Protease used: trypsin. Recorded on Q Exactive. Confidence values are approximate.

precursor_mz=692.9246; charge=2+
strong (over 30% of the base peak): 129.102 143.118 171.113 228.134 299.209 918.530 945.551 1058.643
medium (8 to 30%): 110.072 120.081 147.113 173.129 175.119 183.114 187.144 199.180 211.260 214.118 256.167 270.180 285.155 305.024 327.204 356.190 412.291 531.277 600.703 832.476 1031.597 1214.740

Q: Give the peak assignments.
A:
y1 147.113
y7 832.476
y8 945.551
y9 1058.643
y11 1214.740
b2 171.113
b3 228.134
b4 327.204
y1-18 129.102
a2 143.118
a4 299.209
int(VGV) 256.167
int(GVL) 270.180

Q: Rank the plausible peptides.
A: AVGVLIEDVLTKK (high)

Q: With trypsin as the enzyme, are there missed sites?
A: The chain stayed uncut after K12, which makes 1.

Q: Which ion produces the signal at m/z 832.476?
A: mz=832.476; ion=y7; description=the last 7 residues (EDVLTKK), charge 1+

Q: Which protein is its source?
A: Aerobic glycerol-3-phosphate dehydrogenase (glpD, P18158), residues 207 to 219.

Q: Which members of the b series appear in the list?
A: b2, b3 and b4.